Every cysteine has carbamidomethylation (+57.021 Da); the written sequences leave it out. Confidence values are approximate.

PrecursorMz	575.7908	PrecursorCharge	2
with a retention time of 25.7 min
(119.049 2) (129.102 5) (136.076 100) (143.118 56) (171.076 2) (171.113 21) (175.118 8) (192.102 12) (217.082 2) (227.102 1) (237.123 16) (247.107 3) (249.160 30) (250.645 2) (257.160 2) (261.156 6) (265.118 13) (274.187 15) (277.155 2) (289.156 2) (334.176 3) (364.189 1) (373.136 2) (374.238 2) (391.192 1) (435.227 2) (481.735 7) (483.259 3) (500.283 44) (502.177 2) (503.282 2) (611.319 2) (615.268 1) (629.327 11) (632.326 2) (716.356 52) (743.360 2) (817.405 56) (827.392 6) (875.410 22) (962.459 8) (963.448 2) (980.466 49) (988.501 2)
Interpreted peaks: y1 (175.118); y2 (274.187); y4 (500.283); y5 (629.327); y6 (716.356); y7 (817.405); y8 (980.466); b2 (171.113); b3 (334.176); b4 (435.227); y2-NH3 (257.160); y4-NH3 (483.259); y5-H2O (611.319); y8-H2O (962.459); y8-NH3 (963.448); y8-H2O(2+) (481.735); a2 (143.118); SE internal (217.082); EP internal (227.102); YT-CO internal (237.123); YT-H2O internal (247.107); YT internal (265.118); VYT internal (364.189); imm(Y) (136.076)
Top candidate: AVYTSEPEVR, 99%
Modifications: none; Elemental formula: C50H79N13O18; Precursor error: +0.4 ppm; Bond coverage: 7 of 9; Organism: Canis lupus; Measured neutral mass: 1149.567 Da; Peptide ends: one end was not made by the enzyme; Stretches of unproven order: A1-V2, P7-E8

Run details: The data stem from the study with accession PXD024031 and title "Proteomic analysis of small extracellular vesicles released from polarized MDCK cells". In terms of species, the sample is from Canis lupus familiaris. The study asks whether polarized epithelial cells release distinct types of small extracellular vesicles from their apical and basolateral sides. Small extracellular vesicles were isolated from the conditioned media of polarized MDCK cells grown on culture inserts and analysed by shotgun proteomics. Sample details: strain: MDCK; material: small extracellular vesicles (100,000 g pellet) from conditioned medium; medium: culture medium without fetal bovine serum. Enzymatic digestion was performed using trypsin. Which instrument? Q Exactive.